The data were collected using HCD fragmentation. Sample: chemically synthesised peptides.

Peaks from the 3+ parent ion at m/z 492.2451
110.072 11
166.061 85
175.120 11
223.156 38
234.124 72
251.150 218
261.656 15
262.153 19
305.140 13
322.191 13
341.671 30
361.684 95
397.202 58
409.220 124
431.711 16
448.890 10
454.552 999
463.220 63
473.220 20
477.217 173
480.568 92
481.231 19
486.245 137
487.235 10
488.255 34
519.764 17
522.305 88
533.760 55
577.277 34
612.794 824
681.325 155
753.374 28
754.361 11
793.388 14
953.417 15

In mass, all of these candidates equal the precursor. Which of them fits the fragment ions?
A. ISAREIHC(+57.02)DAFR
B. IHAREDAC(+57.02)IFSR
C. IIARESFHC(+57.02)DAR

The peptide is IHAREDAC(+57.02)IFSR (B).

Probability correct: 99%
Peak labels:
  454.552 y11^3
  612.794 y10^2
  251.150 b2
  477.217 b8^2
  681.325 y11^2
  486.245 precursor-18^3
  409.220 y3
  361.684 b6^2
  522.305 y4
  397.202 b7^2
  533.760 b9^2
  223.156 a2
  577.277 y9^2
  341.671 y5^2
  753.374 y6
  262.153 y2
  953.417 b8
  261.656 y4^2
  793.388 b7
  322.191 b3
  110.072 Imm-H
  175.120 y1